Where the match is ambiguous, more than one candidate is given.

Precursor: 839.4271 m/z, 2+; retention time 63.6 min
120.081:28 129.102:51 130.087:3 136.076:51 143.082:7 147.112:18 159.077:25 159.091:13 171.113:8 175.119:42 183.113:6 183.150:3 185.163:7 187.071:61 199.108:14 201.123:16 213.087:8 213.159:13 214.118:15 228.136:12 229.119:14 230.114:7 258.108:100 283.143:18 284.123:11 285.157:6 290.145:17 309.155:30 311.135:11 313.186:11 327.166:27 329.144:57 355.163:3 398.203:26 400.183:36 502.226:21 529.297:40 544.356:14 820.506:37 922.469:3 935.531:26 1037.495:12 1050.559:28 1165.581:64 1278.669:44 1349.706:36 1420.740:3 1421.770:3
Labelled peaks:
* 129.102 = y1-H2O
* 130.087 = y1-NH3
* 136.076 = imm. Y
* 143.082 = int. AA
* 147.112 = y1
* 159.077 = a2
* 171.113 = int. LG
* 187.071 = b2
* 201.123 = int. ID-CO
* 214.118 = int. AAA
* 229.119 = int. ID
* 230.114 = a3
* 258.108 = b3
* 285.157 = int. AAAA
* 311.135 = b4-H2O
* 329.144 = b4
* 400.183 = b5
* 544.356 = y5
* 820.506 = y7
* 935.531 = y8
* 1050.559 = y9
* 1165.581 = y10
* 1278.669 = y11
* 1349.706 = y12
* 1420.740 = y13
Best candidate: DAAAAIDDDYLGAIRK, almost certain, 99%
Error: +1.6 ppm | Share of listed intensity explained: 67% | Bond coverage: 10 of 15 | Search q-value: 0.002 | Precursor neutral mass: 1676.840 Da | Peptide ends: one end was not made by the enzyme | Order not fixed by the main ion series: D1-A2, Y10-L11, G12-R15

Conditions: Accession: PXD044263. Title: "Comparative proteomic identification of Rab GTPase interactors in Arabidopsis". Source organism: Arabidopsis thaliana. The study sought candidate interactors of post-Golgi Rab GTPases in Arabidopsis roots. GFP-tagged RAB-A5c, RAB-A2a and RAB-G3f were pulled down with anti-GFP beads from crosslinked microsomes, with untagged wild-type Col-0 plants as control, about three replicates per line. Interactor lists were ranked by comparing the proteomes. Sample conditions: strain: Col-0; material: roots; treatment: naphthyl acetic acid; dose: 5 µM; time: 3 days after treatment (17 days growth); medium: 0.3x Murashige and Skoog, 1% sucrose, liquid; extract: anti-GFP co-immunoprecipitation of crosslinked microsomes. Proteolytic enzyme: trypsin. Instrument = Q Exactive.